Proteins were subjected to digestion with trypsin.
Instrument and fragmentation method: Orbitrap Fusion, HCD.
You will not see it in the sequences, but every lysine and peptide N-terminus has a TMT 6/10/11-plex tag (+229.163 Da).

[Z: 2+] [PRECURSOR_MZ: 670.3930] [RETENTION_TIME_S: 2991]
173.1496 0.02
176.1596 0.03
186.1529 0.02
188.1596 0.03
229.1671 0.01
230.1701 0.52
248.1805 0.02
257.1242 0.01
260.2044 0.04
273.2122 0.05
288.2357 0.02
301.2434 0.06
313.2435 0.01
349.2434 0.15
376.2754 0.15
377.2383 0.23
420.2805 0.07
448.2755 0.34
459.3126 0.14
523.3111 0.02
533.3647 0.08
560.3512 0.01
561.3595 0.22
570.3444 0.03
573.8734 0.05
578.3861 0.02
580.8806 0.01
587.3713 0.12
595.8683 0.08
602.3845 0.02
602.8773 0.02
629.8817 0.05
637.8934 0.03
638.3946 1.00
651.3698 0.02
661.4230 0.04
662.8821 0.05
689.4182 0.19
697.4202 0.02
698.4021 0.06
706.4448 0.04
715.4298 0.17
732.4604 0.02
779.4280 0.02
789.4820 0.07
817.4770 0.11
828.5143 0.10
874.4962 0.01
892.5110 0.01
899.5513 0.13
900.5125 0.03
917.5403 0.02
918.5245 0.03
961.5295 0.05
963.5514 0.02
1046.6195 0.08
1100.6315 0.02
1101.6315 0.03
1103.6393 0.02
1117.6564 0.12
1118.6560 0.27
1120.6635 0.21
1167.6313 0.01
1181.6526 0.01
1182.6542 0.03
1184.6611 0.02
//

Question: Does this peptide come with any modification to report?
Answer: Yes, this peptide carries oxidation on M6.

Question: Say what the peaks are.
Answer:
- 376.2754: y1 +K
- 523.3111: y2 +M(+15.99)
- 651.3698: y3 +Q
- 779.4280: y4 +Q
- 892.5110: y5 +I
- 963.5514: y6 +A
- 377.2383: b1 +F
- 448.2755: b2 +A
- 561.3595: b3 +I
- 689.4182: b4 +Q
- 817.4770: b5 +Q
- 459.3126: y2-CH4SO
- 587.3713: y3-CH4SO
- 715.4298: y4-CH4SO
- 828.5143: y5-CH4SO
- 899.5513: y6-CH4SO
- 900.5125: b6-CH4SO
- 349.2434: a1
- 420.2805: a2
- 533.3647: a3
- 661.4230: a4
- 789.4820: a5
- 638.3946: parent-CH4SO^2
- 230.1701: tag ion

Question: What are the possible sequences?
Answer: FAIQQM(+15.99)K
Confidence: very high, 99%

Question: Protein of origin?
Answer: Proline dehydrogenase 1, mitochondrial (slgA, Q04499), residues 580 to 586.

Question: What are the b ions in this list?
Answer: b1, b2, b3, b4 and b5.

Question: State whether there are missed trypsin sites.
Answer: Missed cleavages: none.

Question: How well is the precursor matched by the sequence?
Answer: By calculation the m/z is 670.3940, which means an error of -1.6 ppm.